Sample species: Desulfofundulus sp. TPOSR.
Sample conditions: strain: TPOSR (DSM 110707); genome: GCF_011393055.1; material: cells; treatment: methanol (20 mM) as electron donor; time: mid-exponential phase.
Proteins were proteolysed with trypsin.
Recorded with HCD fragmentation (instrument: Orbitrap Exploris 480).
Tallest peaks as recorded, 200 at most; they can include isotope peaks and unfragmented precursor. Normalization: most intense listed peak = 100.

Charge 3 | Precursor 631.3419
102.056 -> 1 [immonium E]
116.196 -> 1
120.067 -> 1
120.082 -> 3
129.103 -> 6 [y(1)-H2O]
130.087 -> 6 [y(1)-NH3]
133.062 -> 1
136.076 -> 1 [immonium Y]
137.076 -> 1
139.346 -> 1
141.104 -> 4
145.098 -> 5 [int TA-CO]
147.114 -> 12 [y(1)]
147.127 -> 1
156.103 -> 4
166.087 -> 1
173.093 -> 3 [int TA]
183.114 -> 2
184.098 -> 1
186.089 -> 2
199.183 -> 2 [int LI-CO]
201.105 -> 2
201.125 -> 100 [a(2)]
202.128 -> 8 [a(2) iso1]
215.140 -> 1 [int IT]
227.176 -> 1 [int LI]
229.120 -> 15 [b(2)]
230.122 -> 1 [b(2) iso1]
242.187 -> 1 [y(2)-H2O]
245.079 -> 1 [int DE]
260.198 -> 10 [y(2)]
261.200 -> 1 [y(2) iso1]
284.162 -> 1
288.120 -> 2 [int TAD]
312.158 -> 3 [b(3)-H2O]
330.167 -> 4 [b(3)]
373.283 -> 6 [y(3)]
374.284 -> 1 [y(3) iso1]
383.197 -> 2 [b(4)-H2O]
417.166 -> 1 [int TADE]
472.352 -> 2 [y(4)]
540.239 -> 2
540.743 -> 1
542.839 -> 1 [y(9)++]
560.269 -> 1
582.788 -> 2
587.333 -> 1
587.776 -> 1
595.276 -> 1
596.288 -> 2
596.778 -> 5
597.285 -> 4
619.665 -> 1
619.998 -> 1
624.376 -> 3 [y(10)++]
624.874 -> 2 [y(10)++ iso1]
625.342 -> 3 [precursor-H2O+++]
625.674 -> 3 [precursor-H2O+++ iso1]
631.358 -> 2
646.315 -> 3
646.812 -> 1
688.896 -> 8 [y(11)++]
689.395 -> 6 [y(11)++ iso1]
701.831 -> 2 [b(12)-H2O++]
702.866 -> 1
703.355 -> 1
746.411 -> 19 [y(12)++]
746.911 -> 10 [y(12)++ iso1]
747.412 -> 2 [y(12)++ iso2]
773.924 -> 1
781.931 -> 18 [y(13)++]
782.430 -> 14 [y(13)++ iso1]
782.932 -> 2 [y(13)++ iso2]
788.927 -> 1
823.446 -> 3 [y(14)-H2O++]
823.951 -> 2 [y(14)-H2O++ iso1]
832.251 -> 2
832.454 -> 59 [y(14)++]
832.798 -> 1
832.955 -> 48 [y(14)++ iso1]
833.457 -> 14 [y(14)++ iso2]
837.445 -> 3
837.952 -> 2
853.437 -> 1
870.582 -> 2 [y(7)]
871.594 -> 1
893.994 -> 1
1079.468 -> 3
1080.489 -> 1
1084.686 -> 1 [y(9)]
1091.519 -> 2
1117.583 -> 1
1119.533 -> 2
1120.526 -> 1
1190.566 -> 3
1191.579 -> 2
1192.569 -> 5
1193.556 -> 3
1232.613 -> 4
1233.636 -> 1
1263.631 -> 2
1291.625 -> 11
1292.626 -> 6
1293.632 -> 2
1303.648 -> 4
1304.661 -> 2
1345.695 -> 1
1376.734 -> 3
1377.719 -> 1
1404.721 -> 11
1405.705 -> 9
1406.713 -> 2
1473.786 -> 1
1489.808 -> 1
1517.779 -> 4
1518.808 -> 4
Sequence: DITADEYVDRELVLIK
Confidence: 99%
PTMs: none; Precursor mass error: +5.3 ppm; Bonds covered: 11 of 15; Observed mass: 1891.004 Da; Cleavage: one end was not made by the enzyme